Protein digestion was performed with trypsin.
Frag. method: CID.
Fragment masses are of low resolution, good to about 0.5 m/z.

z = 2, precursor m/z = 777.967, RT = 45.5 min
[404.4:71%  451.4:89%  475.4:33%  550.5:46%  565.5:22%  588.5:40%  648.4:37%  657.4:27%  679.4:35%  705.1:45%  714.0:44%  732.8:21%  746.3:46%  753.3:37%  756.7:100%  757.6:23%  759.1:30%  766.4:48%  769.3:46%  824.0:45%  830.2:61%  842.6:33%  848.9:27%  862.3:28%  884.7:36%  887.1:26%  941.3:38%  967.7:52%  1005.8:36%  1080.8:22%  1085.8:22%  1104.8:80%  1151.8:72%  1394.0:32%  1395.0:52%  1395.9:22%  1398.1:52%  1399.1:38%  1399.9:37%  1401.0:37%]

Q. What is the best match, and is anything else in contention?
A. (+304.21)-VAIC(+57.02)QEVK(+304.21)
Estimated confidence: almost certain

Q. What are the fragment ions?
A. y1+ = 451.4; y2+ = 550.5; y3+ = 679.4; y5+ = 967.7; y6+ = 1080.8; y7+ = 1151.8; b1+ = 404.4; b2+ = 475.4; b3+ = 588.5; b6+ = 1005.8; b7+ = 1104.8; p-H2O++ = 769.3

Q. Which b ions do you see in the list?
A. b1, b2, b3, b6 and b7.

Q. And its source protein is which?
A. Zinc finger protein 217 (ZNF217, O75362), residues 307 to 314.